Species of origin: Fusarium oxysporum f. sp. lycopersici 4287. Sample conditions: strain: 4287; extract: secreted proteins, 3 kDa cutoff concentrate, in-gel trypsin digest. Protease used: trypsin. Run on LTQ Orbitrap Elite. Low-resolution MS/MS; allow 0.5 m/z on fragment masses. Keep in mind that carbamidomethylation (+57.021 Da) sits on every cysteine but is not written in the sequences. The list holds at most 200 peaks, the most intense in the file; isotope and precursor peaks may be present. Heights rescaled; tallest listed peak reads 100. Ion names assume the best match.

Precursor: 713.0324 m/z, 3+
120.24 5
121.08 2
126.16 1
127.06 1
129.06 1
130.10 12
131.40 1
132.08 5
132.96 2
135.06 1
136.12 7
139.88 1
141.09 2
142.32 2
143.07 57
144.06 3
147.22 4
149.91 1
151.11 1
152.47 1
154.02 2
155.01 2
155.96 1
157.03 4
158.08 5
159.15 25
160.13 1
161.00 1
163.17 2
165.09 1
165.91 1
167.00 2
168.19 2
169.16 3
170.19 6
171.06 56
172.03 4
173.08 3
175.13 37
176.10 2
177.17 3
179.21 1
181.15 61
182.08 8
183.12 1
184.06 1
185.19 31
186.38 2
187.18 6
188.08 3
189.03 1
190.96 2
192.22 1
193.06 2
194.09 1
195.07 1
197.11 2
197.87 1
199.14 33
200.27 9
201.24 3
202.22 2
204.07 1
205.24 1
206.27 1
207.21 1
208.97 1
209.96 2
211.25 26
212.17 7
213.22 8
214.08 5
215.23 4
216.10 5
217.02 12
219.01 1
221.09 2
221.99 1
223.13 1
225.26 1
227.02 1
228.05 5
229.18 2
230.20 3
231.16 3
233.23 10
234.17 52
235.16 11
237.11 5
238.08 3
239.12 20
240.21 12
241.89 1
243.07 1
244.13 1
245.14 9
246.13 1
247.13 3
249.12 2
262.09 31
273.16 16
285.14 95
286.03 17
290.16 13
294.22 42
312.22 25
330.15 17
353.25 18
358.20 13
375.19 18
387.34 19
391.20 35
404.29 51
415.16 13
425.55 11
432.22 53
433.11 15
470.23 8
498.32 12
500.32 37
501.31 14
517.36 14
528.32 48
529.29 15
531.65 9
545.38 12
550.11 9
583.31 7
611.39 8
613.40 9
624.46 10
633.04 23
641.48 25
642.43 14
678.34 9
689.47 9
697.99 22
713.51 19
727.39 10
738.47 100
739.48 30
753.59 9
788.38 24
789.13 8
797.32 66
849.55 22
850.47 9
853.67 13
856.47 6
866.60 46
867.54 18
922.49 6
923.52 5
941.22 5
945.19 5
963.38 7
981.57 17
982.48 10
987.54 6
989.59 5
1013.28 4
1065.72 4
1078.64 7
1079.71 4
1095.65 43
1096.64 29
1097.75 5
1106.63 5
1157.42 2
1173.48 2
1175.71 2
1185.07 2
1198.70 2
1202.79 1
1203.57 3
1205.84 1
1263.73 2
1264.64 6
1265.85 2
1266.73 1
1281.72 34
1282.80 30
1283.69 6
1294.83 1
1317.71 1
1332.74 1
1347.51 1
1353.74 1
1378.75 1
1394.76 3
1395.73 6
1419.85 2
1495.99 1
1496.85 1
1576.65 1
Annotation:
y1	175.13
y2	290.16
y3	391.20
y4	528.32
y6	738.47
y7	866.60
y8	981.57
y9	1095.65
y10	1281.72
y11	1394.76
y11++	697.99
y13++	797.32
y14++	853.67
b2	171.06
b3	285.14
b4	432.22
b5	545.38
b8	856.47
y7-NH3	849.55
b4-NH3	415.16
a2	143.07
a5	517.36
y2-NH3 or b5++	273.16
b6-H2O or y5-NH3	624.46
y5 or y10++	641.48
immonium F	120.24
immonium W	159.15
b4 13C	433.11
y4 13C	529.29
y6 13C	739.48
y7-NH3 13C	850.47
y7 13C	867.54
y8 13C	982.48
y9 13C	1096.64
y10 13C	1282.80
Candidate: GLNFIPTLWNDQPLHTDR 99%
Monoisotopic mass: 2136.0752 Da
Precursor mass error: +0.1 ppm
Explained intensity: 49%
Cleavages seen: 14 of 17
From protein: Asl1-like glycosyl hydrolase catalytic domain-containing protein (FOXG_00754, A0A0J9U728)
Organism: Fusarium oxysporum
Precursor neutral mass: 2136.075 Da
Order not shown by the fragments: G1-L2, P6-T7, P13-L14